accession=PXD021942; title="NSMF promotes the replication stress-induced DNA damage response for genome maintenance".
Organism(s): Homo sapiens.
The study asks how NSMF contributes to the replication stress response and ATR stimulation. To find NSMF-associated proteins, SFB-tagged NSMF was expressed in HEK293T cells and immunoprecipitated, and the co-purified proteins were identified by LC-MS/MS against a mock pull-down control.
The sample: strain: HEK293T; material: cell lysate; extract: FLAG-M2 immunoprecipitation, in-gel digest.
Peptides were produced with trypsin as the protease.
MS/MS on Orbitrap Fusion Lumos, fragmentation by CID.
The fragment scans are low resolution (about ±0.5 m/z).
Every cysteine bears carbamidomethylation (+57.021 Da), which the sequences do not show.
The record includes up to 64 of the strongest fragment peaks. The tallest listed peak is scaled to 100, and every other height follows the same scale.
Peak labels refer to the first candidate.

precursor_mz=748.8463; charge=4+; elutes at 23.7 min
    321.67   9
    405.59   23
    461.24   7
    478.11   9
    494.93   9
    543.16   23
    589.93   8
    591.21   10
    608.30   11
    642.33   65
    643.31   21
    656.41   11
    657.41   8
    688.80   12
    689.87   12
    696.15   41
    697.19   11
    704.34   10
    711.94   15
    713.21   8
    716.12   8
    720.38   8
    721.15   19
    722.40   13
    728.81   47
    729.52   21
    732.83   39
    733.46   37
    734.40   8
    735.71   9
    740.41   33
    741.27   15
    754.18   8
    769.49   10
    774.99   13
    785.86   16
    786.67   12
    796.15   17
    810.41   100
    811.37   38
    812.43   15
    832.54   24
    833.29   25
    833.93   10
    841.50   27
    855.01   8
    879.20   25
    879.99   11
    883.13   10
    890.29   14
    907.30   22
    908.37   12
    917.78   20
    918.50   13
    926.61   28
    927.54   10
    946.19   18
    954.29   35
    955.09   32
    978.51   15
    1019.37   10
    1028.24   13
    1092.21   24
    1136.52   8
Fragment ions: y5 at 642.33, y5++ at 321.67, y6 +A at 713.21, y7 +P at 810.41, y11++ at 656.41, y14++ +DGS at 785.86, y16++ +GH at 883.13, y17++ +S at 926.61, y19+++ +AY at 696.15, y21++ +AD at 1136.52, b5 at 494.93, b6 +L at 608.30, b7 +L at 721.15, b9 +AD at 907.30, b10 +A at 978.51, b14++ at 711.94, b15++ +D at 769.49, b17++ +GS at 841.50, b19++ +PE at 954.29, b20++ +M[Oxidation] at 1028.24, b5-NH3 at 478.11, b6-NH3 at 591.21, b7-NH3 at 704.34, b9-NH3 or b18++ at 890.29, b21++ or y20-H2O++ at 1092.21, y5 M+1 at 643.31, y7 M+1 at 811.37, b9 M+1 at 908.37
Putative IDs:
* NGADHLLADAYSGHDGSPEM[Oxidation]QPAPQNKR - very strong
Molecular formula: C124H190N40O45S
Calculated monoisotopic mass: 2991.3529 Da
Mass error: +1.1 ppm
Cleavages seen: 15 of 27
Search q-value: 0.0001
Residues the ladder does not order: N1-H5, A8-D9, G13-H14, G16-S17, P18-E19, P24-R28